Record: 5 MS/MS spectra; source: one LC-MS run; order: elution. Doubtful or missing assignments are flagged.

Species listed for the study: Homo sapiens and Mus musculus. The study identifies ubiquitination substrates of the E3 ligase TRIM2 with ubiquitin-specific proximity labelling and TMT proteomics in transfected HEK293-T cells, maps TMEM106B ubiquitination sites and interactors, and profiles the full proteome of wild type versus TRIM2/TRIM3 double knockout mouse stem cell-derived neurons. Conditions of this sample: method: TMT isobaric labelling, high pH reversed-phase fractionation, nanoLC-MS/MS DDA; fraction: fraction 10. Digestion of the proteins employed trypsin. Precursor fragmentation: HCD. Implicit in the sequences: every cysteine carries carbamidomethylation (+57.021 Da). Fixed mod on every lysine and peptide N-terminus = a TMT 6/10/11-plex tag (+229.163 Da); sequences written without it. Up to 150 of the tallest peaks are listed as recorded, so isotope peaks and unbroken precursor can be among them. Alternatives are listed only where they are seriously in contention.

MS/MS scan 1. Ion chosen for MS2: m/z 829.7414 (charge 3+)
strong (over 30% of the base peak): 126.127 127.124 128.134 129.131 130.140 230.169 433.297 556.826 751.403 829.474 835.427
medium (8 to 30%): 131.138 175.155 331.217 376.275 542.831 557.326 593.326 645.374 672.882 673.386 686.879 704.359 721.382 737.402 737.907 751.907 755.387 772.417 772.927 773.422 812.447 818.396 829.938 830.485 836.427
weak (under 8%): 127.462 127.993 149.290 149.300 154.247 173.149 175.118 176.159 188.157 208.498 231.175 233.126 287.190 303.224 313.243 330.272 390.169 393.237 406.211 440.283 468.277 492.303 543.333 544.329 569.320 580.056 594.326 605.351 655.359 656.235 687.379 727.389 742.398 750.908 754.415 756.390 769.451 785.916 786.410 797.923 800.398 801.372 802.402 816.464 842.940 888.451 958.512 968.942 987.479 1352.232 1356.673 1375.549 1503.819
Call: THTGEKPYDCDECGK selected as M+3
P(correct): 75%
Runners-up: THTGEKPYECDDCGK selected as M+3 (confidence 15%)
Assigned peaks (best match): reporter ion = 126.127; reporter ion = 127.124; reporter ion = 128.134; reporter ion = 129.131; reporter ion = 130.140; reporter ion = 131.138; intact tag = 230.169; intact tag isotope = 231.175; a1 = 303.224; b1 = 331.217; y1 = 376.275; y2 = 433.297; a2 = 440.283; b2 = 468.277; GEK internal = 544.329; b6++ = 556.826; b6++ isotope = 557.326; b3 = 569.320; y3 = 593.326; y3 isotope = 594.326; b7++ = 605.351; TGEK internal = 645.374; b8++ = 686.879; b8++ isotope = 687.379; y4-H2O = 704.359; a5 = 727.389; b5 = 755.387; b5 isotope = 756.390

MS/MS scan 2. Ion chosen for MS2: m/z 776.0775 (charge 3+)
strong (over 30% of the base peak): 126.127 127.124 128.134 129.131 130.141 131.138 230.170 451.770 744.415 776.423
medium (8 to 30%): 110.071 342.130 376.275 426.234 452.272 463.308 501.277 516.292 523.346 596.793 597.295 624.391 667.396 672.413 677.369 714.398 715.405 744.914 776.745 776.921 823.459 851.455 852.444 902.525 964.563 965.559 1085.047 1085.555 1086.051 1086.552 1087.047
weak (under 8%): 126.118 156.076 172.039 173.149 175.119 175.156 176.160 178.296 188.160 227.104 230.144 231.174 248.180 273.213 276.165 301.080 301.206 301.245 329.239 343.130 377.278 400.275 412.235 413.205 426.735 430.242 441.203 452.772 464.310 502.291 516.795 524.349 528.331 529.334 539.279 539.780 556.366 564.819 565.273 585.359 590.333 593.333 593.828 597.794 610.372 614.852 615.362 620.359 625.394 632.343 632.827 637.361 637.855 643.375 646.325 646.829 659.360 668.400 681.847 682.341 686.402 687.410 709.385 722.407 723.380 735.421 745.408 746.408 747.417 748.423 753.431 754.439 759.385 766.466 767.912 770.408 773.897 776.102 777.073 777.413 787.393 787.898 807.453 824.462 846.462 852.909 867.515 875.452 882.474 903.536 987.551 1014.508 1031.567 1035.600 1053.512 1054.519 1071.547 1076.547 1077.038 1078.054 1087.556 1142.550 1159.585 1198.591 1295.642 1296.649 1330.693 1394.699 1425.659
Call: GIQGEHPEDVAPTVGFSK
P(correct): 90%
Runners-up: -
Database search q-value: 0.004
Assigned peaks: Imm-H = 110.071; reporter ion = 126.118; reporter ion = 126.127; reporter ion = 127.124; reporter ion = 128.134; reporter ion = 129.131; reporter ion = 130.141; reporter ion = 131.138; intact tag = 230.170; intact tag isotope = 231.174; PED internal = 342.130; PED internal isotope = 343.130; y1 = 376.275; y1 isotope = 377.278; b2 = 400.275; b6++ = 426.234; b6++ isotope = 426.735; y2 = 463.308; y2 isotope = 464.310; b3 = 528.331; b8++ = 539.279; b8++ isotope = 539.780; b4 = 585.359; b9++ = 596.793; b9++ isotope = 597.295; b9++ 2nd isotope = 597.794; y3 = 610.372; b10++ = 646.325; b10++ isotope = 646.829; y4 = 667.396; y4 isotope = 668.400; b11++ = 681.847; a5 = 686.402; a5 isotope = 687.410; b5 = 714.398; b5 isotope = 715.405; y5 = 766.466; p-NH3+++ = 770.408; a6 = 823.459; a6 isotope = 824.462; b6 = 851.455; y6 = 867.515; y7 = 964.563; y7 isotope = 965.559; y8 = 1035.600

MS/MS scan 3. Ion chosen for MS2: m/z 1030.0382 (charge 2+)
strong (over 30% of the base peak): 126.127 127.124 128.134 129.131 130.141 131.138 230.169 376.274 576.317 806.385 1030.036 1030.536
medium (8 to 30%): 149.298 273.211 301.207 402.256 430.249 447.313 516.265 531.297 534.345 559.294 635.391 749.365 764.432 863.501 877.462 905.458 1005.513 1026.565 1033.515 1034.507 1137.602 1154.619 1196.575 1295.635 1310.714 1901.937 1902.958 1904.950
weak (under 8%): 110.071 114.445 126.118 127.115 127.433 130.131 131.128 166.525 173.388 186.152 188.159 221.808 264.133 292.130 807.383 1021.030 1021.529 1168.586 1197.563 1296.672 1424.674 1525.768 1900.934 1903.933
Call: AEEW(+3.99)GVQYVETSAK
P(correct): 90%
Runners-up: -
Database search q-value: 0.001
Assigned peaks: reporter ion = 126.118; reporter ion = 126.127; reporter ion = 127.124; reporter ion = 128.134; reporter ion = 129.131; reporter ion = 130.131; reporter ion = 130.141; reporter ion = 131.138; intact tag = 230.169; QY-CO internal = 264.133; a1 = 273.211; QY internal = 292.130; b1 = 301.207; y1 = 376.274; a2 = 402.256; b2 = 430.249; y2 = 447.313; a3 = 531.297; y3 = 534.345; b3 = 559.294; y4 = 635.391; b4 = 749.365; y5 = 764.432; b5 = 806.385; b5 isotope = 807.383; y6 = 863.501; a6 = 877.462; b6 = 905.458; a7 = 1005.513; p-H2O++ = 1021.030; p-H2O++ isotope = 1021.529; y7 = 1026.565; p++ = 1030.036; p++ isotope = 1030.536; b7 = 1033.515; y8-NH3 = 1137.602; y8 = 1154.619; a8 = 1168.586; b8 = 1196.575; b9 = 1295.635; y10 = 1310.714; b10 = 1424.674

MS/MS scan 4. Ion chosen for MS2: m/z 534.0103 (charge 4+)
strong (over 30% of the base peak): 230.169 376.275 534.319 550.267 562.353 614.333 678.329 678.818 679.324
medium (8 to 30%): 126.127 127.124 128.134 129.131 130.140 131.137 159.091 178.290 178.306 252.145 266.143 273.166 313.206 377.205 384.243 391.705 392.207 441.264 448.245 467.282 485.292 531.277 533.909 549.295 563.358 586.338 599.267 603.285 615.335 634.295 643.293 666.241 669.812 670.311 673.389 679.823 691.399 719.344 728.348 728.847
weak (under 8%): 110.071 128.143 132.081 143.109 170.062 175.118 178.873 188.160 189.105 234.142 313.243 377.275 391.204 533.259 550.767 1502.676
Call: M(+15.99)ATEVAADALGEEWK with a calcium ion in place of two protons (+37.947 Da); the site is not settled
P(correct): 90%
Runners-up: -
Assigned peaks: reporter ion = 126.127; reporter ion = 127.124; reporter ion = 128.134; reporter ion = 128.143; reporter ion = 129.131; reporter ion = 130.140; reporter ion = 131.137; Imm-W = 159.091; intact tag = 230.169; y2-NH3++ = 273.166; y1 = 376.275; b1 = 377.205; y1 isotope = 377.275; b2-CH4SO = 384.243; b2 = 448.245; b3-CH4SO = 485.292; b3-H2O = 531.277; b3 = 549.295; y7++ = 550.267; y7++ isotope = 550.767; y2 = 562.353; y2 isotope = 563.358; y8-NH3++ = 599.267; b4-CH4SO = 614.333; b4-CH4SO isotope = 615.335; y9-H2O++ = 634.295; y9++ = 643.293; y10-H2O++ = 669.812; y10-H2O++ isotope = 670.311; y3-H2O = 673.389; b4 = 678.329; y10++ = 678.818; y10++ isotope = 679.324; y10++ 2nd isotope = 679.823; y3 = 691.399; y11-H2O++ = 719.344; y11++ = 728.348; y11++ isotope = 728.847

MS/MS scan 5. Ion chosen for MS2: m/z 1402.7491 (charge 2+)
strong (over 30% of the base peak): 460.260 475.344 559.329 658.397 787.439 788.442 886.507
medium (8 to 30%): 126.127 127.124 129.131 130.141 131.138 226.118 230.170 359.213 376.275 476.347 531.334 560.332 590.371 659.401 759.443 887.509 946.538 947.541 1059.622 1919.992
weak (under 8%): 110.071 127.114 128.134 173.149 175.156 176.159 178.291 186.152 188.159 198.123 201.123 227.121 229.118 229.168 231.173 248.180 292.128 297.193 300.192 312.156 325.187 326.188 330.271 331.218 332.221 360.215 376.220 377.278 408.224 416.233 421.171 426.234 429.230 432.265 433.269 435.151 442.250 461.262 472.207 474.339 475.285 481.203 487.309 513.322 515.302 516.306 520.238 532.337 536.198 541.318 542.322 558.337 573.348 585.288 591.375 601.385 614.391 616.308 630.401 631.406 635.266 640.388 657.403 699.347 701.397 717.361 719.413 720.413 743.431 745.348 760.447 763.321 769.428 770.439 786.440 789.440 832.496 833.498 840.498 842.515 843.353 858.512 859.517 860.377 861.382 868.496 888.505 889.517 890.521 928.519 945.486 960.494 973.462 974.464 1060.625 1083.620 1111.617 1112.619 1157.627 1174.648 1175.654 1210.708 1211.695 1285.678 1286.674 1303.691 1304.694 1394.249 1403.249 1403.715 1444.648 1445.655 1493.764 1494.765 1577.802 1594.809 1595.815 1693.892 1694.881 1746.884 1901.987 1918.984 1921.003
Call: ETVVEVPQVTW(+3.99)EDIGGLEDVK
P(correct): 90%
Runners-up: -
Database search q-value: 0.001
Assigned peaks: reporter ion = 126.127; reporter ion = 127.124; reporter ion = 128.134; reporter ion = 129.131; reporter ion = 130.141; reporter ion = 131.138; PQ-CO internal = 198.123; TV internal = 201.123; PQ internal = 226.118; PQ internal isotope = 227.121; VE internal = 229.118; intact tag = 230.170; intact tag isotope = 231.173; TW(+3.99) internal = 292.128; TVV internal = 300.192; VPQ internal = 325.187; VPQ internal isotope = 326.188; a1 = 331.218; a1 isotope = 332.221; b1 = 359.213; b1 isotope = 360.215; y1 = 376.275; y1 isotope = 377.278; TW(+3.99)E internal = 421.171; PQVT internal = 426.234; TVVE internal = 429.230; a2 = 432.265; a2 isotope = 433.269; W(+3.99)ED internal = 435.151; b2-H2O = 442.250; b2 = 460.260; b2 isotope = 461.262; y2 = 475.344; y2 isotope = 476.347; VTW(+3.99)E internal = 520.238; a3 = 531.334; a3 isotope = 532.337; TW(+3.99)ED internal = 536.198; b3-H2O = 541.318; b3-H2O isotope = 542.322; b3 = 559.329; b3 isotope = 560.332; y3-NH3 = 573.348; y3 = 590.371; y3 isotope = 591.375; PQVTW(+3.99) internal = 616.308; a4 = 630.401; a4 isotope = 631.406; b4-H2O = 640.388; b4 = 658.397; b4 isotope = 659.401; y4-H2O = 701.397; y4 = 719.413; y4 isotope = 720.413; PQVTW(+3.99)E internal = 745.348; a5 = 759.443; a5 isotope = 760.447; b5-H2O = 769.428; b5 = 787.439; b5 isotope = 788.442; b5 2nd isotope = 789.440; y5 = 832.496; y5 isotope = 833.498; a6 = 858.512; a6 isotope = 859.517; b6-H2O = 868.496; b6 = 886.507; b6 isotope = 887.509; b6 2nd isotope = 888.505; y6 = 889.517; y6 isotope = 890.521; y7-H2O = 928.519; y7 = 946.538; y7 isotope = 947.541; y8 = 1059.622; y8 isotope = 1060.625; a8 = 1083.620; b8 = 1111.617; b8 isotope = 1112.619; y9-NH3 = 1157.627; y9 = 1174.648; y9 isotope = 1175.654; y10-H2O = 1285.678; y10-NH3 = 1286.674; y10 = 1303.691; y10 isotope = 1304.694; y11 = 1493.764; y11 isotope = 1494.765; y12 = 1594.809; y12 isotope = 1595.815; y13 = 1693.892; y13 isotope = 1694.881; y15 = 1918.984; y15 isotope = 1919.992; y15 2nd isotope = 1921.003